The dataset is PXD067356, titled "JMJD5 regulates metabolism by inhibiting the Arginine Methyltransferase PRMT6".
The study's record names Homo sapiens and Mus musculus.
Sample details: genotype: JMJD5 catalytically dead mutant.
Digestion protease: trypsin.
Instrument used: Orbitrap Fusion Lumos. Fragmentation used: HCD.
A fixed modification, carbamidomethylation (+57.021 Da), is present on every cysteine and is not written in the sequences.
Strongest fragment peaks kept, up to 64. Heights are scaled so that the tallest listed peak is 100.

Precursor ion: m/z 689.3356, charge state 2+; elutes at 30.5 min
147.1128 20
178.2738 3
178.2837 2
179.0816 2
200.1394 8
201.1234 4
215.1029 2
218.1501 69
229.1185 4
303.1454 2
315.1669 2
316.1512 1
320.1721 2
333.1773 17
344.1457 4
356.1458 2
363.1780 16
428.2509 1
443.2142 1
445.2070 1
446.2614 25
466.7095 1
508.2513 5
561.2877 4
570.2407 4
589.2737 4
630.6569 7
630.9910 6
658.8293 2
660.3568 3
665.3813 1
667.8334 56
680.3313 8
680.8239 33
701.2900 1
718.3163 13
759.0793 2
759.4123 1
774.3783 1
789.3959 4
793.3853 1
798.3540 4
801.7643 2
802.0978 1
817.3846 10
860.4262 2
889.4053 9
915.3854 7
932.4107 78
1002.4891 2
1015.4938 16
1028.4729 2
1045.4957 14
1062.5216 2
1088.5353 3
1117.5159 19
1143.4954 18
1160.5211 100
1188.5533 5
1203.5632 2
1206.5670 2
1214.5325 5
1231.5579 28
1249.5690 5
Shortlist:
1) (carb)-YRPEEVDIDAK, very likely, 85%
PTMs: carbamylation on the N-terminus | Formula: C59H92N16O22 | Calculated mass: 1376.6572 Da | Share of listed intensity explained: 79% | Organism: Homo sapiens | Observed mass: 1376.657 Da | Residues whose order the peaks leave open: Y1-R2, P3-E4
Peak annotations:
y1 147.1128
a1 179.0816
y2-H2O 200.1394
y2-NH3 201.1234
internal VD 215.1029
y2 218.1501
internal EV 229.1185
y3-H2O 315.1669
y3-NH3 316.1512
y3 333.1773
internal EVD 344.1457
internal PEE 356.1458
b2 363.1780
y4-H2O 428.2509
internal VDID 443.2142
y4 446.2614
b7²⁺ 466.7095
y9²⁺ 508.2513
y5 561.2877
internal PEEVD 570.2407
b4 589.2737
y6 660.3568
precursor-H2O²⁺ 680.3313
precursor-NH3²⁺ 680.8239
b5-NH3 701.2900
b5 718.3163
y7 789.3959
b6 817.3846
b7-NH3 915.3854
b7 932.4107
y9 1015.4938
b8-NH3 1028.4729
b8 1045.4957
b9-NH3 1143.4954
b9 1160.5211
a10 1203.5632
b10-NH3 1214.5325
b10 1231.5579